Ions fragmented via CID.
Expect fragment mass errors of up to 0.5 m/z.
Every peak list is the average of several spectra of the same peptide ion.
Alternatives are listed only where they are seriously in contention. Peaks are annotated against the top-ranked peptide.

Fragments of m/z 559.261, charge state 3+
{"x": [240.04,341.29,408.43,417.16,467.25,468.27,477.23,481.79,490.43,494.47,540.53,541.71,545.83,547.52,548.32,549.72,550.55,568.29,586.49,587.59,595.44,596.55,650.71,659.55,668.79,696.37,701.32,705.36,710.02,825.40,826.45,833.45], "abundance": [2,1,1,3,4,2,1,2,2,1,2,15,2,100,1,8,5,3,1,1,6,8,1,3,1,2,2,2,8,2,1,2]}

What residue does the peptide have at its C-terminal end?
Residue: arginine (R).

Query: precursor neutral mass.
1674.761 Da, obtained as 3 × (m/z − 1.00728).

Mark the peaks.
467.25: y3, 568.29: y4, 696.37: y5, 825.40: y6, 595.44: y9^2+, 659.55: y10^2+, 710.02: y11^2+, 833.45: b7-H2O, 417.16: b7-H2O^2+, 481.79: b8-H2O^2+, 545.83: b9-H2O^2+, 826.45: y6 M+1

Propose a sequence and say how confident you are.
- EQTQHVQEQTYER (secure, 99%)

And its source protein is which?
Cytoadherence-linked asexual protein 3.1 (CLAG3.1, O77310), residues 1177 to 1189.

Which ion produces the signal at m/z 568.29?
The peak at m/z 568.29 is y4: the last 4 residues (TYER), charge 1+.

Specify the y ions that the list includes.
y3, y4, y5, y6, y9, y10 and y11.